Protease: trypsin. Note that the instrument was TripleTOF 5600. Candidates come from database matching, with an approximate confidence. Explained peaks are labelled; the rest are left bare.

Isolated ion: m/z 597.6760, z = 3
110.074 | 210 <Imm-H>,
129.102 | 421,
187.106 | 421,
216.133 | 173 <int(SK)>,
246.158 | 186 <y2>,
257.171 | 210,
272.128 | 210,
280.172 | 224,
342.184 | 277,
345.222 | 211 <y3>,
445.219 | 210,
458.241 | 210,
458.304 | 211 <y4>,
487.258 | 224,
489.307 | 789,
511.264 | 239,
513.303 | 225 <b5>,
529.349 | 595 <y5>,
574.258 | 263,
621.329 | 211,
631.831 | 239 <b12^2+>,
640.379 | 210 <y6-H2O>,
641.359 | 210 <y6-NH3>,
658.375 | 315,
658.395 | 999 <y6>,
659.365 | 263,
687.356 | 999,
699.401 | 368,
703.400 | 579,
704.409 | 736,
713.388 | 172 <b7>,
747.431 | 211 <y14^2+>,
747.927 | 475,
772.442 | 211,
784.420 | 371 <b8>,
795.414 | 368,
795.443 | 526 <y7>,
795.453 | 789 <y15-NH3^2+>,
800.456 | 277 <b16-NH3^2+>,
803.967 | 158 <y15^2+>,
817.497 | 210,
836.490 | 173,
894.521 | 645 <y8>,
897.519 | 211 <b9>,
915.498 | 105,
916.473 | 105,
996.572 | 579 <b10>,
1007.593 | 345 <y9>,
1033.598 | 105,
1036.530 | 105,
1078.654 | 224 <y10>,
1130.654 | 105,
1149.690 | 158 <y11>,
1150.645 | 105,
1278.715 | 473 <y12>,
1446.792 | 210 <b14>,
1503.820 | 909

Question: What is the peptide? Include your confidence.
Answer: PSLSKEAALVHEALVAR, probability 0.99